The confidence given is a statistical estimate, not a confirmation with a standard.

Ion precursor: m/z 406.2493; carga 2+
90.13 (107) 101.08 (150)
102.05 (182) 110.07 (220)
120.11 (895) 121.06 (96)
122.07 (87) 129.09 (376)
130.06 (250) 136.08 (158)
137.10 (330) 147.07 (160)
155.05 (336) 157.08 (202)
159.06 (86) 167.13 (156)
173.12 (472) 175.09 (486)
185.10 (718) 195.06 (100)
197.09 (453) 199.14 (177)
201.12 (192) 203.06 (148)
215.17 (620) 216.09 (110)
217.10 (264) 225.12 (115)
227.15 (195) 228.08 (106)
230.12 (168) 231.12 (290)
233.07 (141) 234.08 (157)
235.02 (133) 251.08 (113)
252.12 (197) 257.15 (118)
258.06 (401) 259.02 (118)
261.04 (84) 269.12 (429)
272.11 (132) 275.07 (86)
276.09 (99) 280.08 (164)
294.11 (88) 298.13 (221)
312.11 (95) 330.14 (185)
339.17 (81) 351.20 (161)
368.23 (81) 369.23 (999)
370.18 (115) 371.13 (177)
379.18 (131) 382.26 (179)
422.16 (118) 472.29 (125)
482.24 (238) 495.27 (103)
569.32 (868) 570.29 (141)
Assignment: ELSIAIR(+10)
Assignment confidence: 99%
Other possibilities: none close
Modified residues: a heavy SILAC label on R7
Molecular formula: C29[13C]6H64N6[15N]4O11
Monoisotopic mass: 810.4839 Da
Explained intensity: 32%
Bonds covered: 5 of 6
Observed mass: 810.484 Da
Residues the ladder does not order: E1-L2
Annotation:
185.10	y1 +R(+10)
298.13	y2 +I
369.23	y3 +A
482.24	y4 +I
569.32	y5 +S
330.14	b3 +ELS
167.13	y1-H2O
351.20	y3-H2O
225.12	b2-H2O
312.11	b3-H2O
102.05	a1
215.17	a2
370.18	y3 iso1
570.29	y5 iso1

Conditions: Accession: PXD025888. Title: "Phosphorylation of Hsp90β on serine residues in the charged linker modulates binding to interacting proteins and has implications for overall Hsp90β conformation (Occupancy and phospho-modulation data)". The sample is from Homo sapiens. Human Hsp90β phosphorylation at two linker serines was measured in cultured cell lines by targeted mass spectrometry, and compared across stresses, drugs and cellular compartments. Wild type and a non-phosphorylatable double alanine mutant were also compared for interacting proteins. Instrument = Orbitrap Fusion. Fragments were measured at unit resolution, so match them within 0.5 m/z.